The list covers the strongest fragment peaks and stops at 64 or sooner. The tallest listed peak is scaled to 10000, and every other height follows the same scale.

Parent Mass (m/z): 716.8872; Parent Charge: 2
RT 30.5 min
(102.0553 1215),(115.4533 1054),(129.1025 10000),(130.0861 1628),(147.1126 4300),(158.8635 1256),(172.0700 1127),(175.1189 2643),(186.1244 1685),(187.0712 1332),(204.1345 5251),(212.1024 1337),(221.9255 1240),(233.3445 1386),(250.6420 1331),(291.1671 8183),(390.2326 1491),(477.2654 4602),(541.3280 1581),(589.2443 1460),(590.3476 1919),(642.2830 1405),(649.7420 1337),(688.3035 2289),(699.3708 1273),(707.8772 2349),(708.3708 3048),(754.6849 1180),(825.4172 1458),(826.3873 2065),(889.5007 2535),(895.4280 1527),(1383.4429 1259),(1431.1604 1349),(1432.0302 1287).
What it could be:
1. QTGEKDALISVSGK | 99%
PTMs: none
Chemical formula: C60H105N17O23
Matched intensity: 69%
Bond coverage: 7 of 13
Order not shown by the fragments: Q1-K5, D6-L8
Peaks accounted for: 102.0553 is imm. E, 129.1025 is y1-H2O, 130.0861 is y1-NH3, 147.1126 is y1, 186.1244 is y2-H2O, 187.0712 is internal GE, 204.1345 is y2, 212.1024 is b2-H2O, 291.1671 is y3, 390.2326 is y4, 477.2654 is y5, 590.3476 is y6, 642.2830 is b6-NH3, 707.8772 is precursor-H2O^2+, 708.3708 is precursor-NH3^2+, 825.4172 is b8-H2O, 826.3873 is b8-NH3, 889.5007 is y9

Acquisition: Protease used: trypsin. Instrument: Q Exactive; fragmentation: HCD.